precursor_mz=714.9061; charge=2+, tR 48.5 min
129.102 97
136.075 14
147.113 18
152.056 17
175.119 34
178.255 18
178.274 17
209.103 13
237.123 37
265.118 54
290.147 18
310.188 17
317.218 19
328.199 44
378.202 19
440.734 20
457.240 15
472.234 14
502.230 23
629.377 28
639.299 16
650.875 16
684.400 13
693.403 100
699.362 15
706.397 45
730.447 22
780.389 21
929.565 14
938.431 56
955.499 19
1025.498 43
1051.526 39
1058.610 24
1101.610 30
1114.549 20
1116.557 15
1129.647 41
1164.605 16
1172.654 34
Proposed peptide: GAKAEEILEK(carb)GLK
Confidence: 90%
Modifications: carbamylation on K10; Explained intensity: 33%; Organism: Mus musculus; Order not fixed by the main ion series: G1-A2, E6-I7, L8-K10, G11-L12
Assignments:
129.102 y1-H2O+
706.397 parent-NH3++
328.199 b4+
1172.654 y10+
1101.610 y9+
730.447 y6+
317.218 y3+
147.113 y1+
310.188 b4-H2O+
650.875 y11++
457.240 b5+
699.362 b7+

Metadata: Source organism: Mus musculus. The sample: material: liver; time: adult; extract: 80S ribosome (monosome) proteins. Proteolysis: trypsin. Acquired on Orbitrap Fusion Lumos with HCD.